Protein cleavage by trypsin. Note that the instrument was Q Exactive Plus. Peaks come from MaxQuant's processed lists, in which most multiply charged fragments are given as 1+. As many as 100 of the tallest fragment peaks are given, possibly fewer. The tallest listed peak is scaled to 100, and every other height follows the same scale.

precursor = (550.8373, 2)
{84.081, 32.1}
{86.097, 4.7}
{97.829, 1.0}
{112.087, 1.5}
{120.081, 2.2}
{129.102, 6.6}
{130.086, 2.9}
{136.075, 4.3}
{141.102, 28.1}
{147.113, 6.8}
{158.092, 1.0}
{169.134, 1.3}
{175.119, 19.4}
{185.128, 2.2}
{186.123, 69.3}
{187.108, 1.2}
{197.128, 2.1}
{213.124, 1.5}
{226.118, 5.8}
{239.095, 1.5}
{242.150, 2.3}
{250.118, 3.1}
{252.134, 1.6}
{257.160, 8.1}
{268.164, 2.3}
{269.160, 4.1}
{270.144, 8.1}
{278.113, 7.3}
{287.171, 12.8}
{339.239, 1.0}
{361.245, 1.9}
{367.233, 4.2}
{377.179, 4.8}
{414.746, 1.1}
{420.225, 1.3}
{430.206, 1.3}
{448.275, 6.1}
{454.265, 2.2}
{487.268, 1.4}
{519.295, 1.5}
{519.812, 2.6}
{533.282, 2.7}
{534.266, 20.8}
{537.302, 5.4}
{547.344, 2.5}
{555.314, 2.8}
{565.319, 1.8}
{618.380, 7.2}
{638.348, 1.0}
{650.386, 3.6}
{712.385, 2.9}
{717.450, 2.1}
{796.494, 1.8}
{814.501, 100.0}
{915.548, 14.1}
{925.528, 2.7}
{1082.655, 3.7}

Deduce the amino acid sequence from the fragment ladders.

Neutral mass 1099.660 Da (precursor m/z 550.8373, 2+).

The y series is read from the C-terminus and starts from water plus a proton (19.018):
y1 147.113: +128.095 = K
y3 361.245: +214.132 = maybe L/I + T; order not shown
y4 448.275: +87.030 = S
y5 547.344: +99.069 = V
y6 618.380: +71.036 = A
y7 717.450: +99.070 = V
y8 814.501: +97.051 = P
y9 915.548: +101.047 = T
What remains between the final y ion and the whole peptide (MH+)? 185.12 = maybe G + K; order not shown

For the b series, read from the N-terminus and start from a proton (1.007):
b ion 186.123: +185.116 = maybe G + K; order not shown
b ion 287.171: +101.048 = T

That gives {185.116}TPVAVS{214.132}K; these steps do not settle the rest.

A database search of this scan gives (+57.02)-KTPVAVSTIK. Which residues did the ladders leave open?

185.116 = (+57.02)-K (calculated 185.116)
214.132 = TI (calculated 214.132)
Total: 1099.660 Da calculated, 1099.660 Da from the precursor.

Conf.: fairly high, 85%
Peaks accounted for:
814.501  y8
186.123  b1
84.081  K-NH3 immonium
915.548  y9
287.171  b2
270.144  b2-NH3
618.380  y6
147.113  y1
129.102  y1-H2O
448.275  y4
537.302  b5-NH3
86.097  L/I immonium
367.233  int(PVAV)
269.160  b2-H2O
130.086  y1-NH3
555.314  int(PVAVST)
547.344  y5
268.164  int(PVA)
454.265  int(PVAVS)
197.128  int(PV)
717.450  y7
361.245  y3
796.494  y8-H2O
169.134  int(PV-CO)
187.108  int(VS)